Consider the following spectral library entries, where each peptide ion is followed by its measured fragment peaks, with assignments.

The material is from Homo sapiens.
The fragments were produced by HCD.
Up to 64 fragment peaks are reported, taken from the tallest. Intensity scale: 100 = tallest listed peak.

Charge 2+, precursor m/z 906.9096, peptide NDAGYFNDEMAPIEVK
m/z:120.081 height:39 ion:imm. F
m/z:129.103 height:23 ion:y1-H2O
m/z:130.087 height:16 ion:y1-NH3
m/z:136.076 height:62 ion:imm. Y
m/z:138.056 height:4
m/z:147.113 height:26 ion:y1
m/z:157.098 height:9
m/z:173.129 height:4
m/z:175.119 height:10
m/z:183.150 height:32 ion:internal PI-CO
m/z:184.073 height:4
m/z:185.056 height:8
m/z:185.093 height:9
m/z:187.072 height:9 ion:internal DA
m/z:193.098 height:4
m/z:201.125 height:5
m/z:202.082 height:18 ion:a2
m/z:211.145 height:25 ion:internal PI
m/z:213.052 height:13 ion:b2-NH3
m/z:213.088 height:4
m/z:216.099 height:5
m/z:230.078 height:77 ion:b2
m/z:242.078 height:14
m/z:244.093 height:5 ion:internal DAG
m/z:246.181 height:28 ion:y2
m/z:266.078 height:5
m/z:283.104 height:5 ion:b3-H2O
m/z:283.144 height:4
m/z:284.086 height:17 ion:b3-NH3
m/z:292.131 height:8 ion:internal AGY
m/z:301.115 height:42 ion:b3
m/z:313.115 height:5
m/z:340.187 height:59 ion:internal PIE
m/z:341.110 height:14 ion:b4-NH3
m/z:348.120 height:17
m/z:357.214 height:31 ion:y3-H2O
m/z:358.136 height:30 ion:b4
m/z:375.224 height:14 ion:y3
m/z:377.147 height:8 ion:internal FND
m/z:379.160 height:4
m/z:385.221 height:10
m/z:411.216 height:7
m/z:419.158 height:10
m/z:439.257 height:19 ion:internal PIEV
m/z:476.179 height:12
m/z:489.162 height:4
m/z:493.201 height:5
m/z:504.174 height:4 ion:b5-NH3
m/z:521.203 height:9 ion:b5
m/z:539.290 height:4
m/z:561.203 height:4
m/z:585.362 height:100 ion:y5
m/z:651.251 height:4
m/z:656.399 height:22 ion:y6
m/z:709.476 height:4
m/z:787.437 height:9 ion:y7
m/z:808.947 height:25
m/z:817.952 height:5
m/z:818.452 height:11
m/z:910.513 height:5
m/z:916.474 height:4 ion:y8
m/z:1031.510 height:9 ion:y9
m/z:1145.550 height:15 ion:y10
m/z:1292.611 height:11 ion:y11
Confidence: 99%

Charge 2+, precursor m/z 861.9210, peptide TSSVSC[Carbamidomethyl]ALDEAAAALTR
m/z:101.071 height:17
m/z:102.055 height:7 ion:imm. E
m/z:104.054 height:6
m/z:110.072 height:5
m/z:120.081 height:32
m/z:129.065 height:6
m/z:129.102 height:17
m/z:136.075 height:8
m/z:147.112 height:6
m/z:159.113 height:6
m/z:161.092 height:5 ion:a2
m/z:169.133 height:8
m/z:171.076 height:8 ion:b2-H2O
m/z:175.119 height:41 ion:y1
m/z:183.149 height:5
m/z:187.108 height:16
m/z:189.087 height:15 ion:b2
m/z:197.128 height:13
m/z:200.138 height:6
m/z:201.124 height:6
m/z:217.136 height:7
m/z:228.098 height:6
m/z:232.139 height:5
m/z:235.107 height:5
m/z:240.098 height:44
m/z:240.135 height:6
m/z:241.081 height:14
m/z:245.131 height:5
m/z:256.128 height:6
m/z:258.108 height:50 ion:b3-H2O
m/z:276.164 height:6 ion:y2
m/z:284.124 height:7
m/z:312.118 height:57
m/z:347.192 height:5
m/z:357.179 height:7 ion:b4-H2O
m/z:379.196 height:19
m/z:383.190 height:5
m/z:389.250 height:7 ion:y3
m/z:397.208 height:30
m/z:407.192 height:19
m/z:425.202 height:31
m/z:460.287 height:7 ion:y4
m/z:496.282 height:8
m/z:531.327 height:8 ion:y5
m/z:602.365 height:13 ion:y6
m/z:621.286 height:7
m/z:639.295 height:8
m/z:673.399 height:26 ion:y7
m/z:773.408 height:11
m/z:802.437 height:28 ion:y8
m/z:917.463 height:39 ion:y9
m/z:969.536 height:100
m/z:1030.554 height:31 ion:y10
m/z:1031.542 height:16
m/z:1068.596 height:22
m/z:1101.589 height:30 ion:y11
m/z:1171.589 height:5
m/z:1183.637 height:27
m/z:1261.615 height:18 ion:y12
m/z:1263.620 height:7
m/z:1282.693 height:19
m/z:1336.744 height:7
m/z:1348.666 height:28 ion:y13
m/z:1350.634 height:15
Confidence: 99%